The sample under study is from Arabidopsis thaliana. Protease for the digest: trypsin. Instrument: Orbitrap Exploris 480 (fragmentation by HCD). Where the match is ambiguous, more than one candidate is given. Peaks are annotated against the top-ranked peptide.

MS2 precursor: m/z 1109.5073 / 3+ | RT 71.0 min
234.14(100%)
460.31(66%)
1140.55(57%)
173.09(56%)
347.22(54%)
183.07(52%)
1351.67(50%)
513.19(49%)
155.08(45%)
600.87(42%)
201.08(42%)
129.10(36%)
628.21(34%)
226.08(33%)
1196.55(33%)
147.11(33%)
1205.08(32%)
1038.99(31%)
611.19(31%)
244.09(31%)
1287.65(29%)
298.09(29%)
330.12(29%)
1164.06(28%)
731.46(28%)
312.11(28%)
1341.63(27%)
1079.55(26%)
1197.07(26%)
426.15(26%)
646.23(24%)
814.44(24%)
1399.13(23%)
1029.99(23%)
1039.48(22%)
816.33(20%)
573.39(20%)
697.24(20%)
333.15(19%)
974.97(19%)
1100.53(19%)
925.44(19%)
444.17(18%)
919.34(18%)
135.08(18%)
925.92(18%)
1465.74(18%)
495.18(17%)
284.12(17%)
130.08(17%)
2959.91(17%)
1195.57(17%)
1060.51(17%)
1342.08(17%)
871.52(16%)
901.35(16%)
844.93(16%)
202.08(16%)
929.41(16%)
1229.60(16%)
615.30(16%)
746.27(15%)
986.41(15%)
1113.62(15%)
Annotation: y_1 +K (147.11), y_2 +S (234.14), y_3 +I (347.22), y_4 +L (460.31), y_5 +L (573.39), y_7 +GT (731.46), y_11 (1079.55), y_15 (1351.67), y_18^2+ +HSL (844.93), y_23^2+ (1140.55), b_2 +EA (201.08), b_3 +E (330.12), b_4 +N (444.17), b_6 +SD (646.23), b_8 +C(+57.02)L (919.34), y_1-H2O (129.10), y_1-NH3 (130.08), y_21-NH3^2+ (1029.99), y_24-H2O^2+ (1195.57), b_2-H2O (183.07), b_3-H2O (312.11), b_4-H2O (426.15), b_5-H2O (513.19), b_6-H2O (628.21), a_2 (173.09), int NS (202.08), int EN-H2O (226.08), int EN (244.09), int C(+57.02)H (298.09), int QGF (333.15)
Suggested sequence: EAENSDC(+57.02)LQGFQVC(+57.02)HSLGGGTGSGM(+15.99)GTLLISK (confidence 90%)
Calculated monoisotopic mass: 3325.5013 Da
Share of listed intensity explained: 58%
Bonds covered: 15 of 31
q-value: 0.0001